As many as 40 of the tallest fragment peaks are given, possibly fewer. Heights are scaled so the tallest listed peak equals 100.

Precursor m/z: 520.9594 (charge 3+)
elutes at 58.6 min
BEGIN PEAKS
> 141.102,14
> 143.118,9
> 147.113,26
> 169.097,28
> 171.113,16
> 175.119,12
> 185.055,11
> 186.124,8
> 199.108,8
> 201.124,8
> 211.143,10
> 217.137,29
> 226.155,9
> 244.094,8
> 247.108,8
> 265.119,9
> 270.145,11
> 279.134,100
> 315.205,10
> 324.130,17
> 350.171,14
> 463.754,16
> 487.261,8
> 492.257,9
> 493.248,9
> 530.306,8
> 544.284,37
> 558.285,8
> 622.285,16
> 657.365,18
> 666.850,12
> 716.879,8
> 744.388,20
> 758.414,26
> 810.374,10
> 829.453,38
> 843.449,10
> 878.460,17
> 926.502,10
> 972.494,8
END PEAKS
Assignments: 147.113 y1 +K, 878.460 y8, 716.879 y13²⁺, 226.155 b2 +KP
Peptide call: KPTLDKPSAETFVK - probable
Modified residues: none; Chemical formula: C71H117N17O22; Explained intensity: 9%; Cleavages seen: 4 of 13; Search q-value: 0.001

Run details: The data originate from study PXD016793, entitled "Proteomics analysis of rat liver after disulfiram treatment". This one is from Rattus norvegicus. The study asks how long-term dietary disulfiram changes the liver proteome in relation to its anti-obesity effects. Male Sprague-Dawley rats were fed standard diet alone or supplemented with a low or high dose of disulfiram for 12 weeks (8 per group). Livers were analysed by label-free proteomics. Recorded for this sample: strain: Sprague-Dawley; material: liver; treatment: none (standard diet alone); dose: 0 mg/kg body weight; medium: standard diet; time: 12 weeks. Protease for the digest: trypsin. Data were collected with HCD fragmentation on Q Exactive.